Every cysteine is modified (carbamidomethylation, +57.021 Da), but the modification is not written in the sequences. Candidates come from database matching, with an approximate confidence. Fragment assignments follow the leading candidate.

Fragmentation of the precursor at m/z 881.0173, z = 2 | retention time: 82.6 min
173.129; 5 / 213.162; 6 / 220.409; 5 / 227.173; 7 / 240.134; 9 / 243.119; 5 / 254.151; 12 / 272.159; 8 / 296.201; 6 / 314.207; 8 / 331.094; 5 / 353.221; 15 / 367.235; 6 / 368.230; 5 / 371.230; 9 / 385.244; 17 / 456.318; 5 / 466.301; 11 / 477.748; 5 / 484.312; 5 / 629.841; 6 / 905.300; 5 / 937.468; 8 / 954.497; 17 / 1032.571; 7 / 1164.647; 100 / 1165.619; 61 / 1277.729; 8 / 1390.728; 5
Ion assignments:
954.497 y8
477.748 y8 2+
1164.647 y10
1277.729 y11
371.230 b4
484.312 b5
937.468 y8-NH3
240.134 b3-H2O
353.221 b4-H2O
466.301 b5-H2O
456.318 a5
227.173 internal-IL
254.151 internal-ASI-H2O
272.159 internal-ASI
314.207 internal-SIL
385.244 internal-ASIL
Matches: {"VASILIPLPPLSEQQR": 0.90}
PTMs: none; Molecular formula: C80H137N21O23; Calculated mass: 1760.0196 Da; Explained intensity: 66%; Backbone bonds with an ion: 4 of 15; Organism: Streptococcus pneumoniae

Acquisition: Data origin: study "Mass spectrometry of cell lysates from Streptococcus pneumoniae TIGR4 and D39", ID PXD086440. The study covers Streptococcus pneumoniae TIGR4 and Streptococcus pneumoniae D39. Conditions of this sample: strain: TIGR4; genotype: wild type; material: cell lysate; extract: size-exclusion fractions 4-5, >10 kDa, SDS-PAGE band. Proteins were cut into peptides with trypsin. The data come from Q Exactive HF.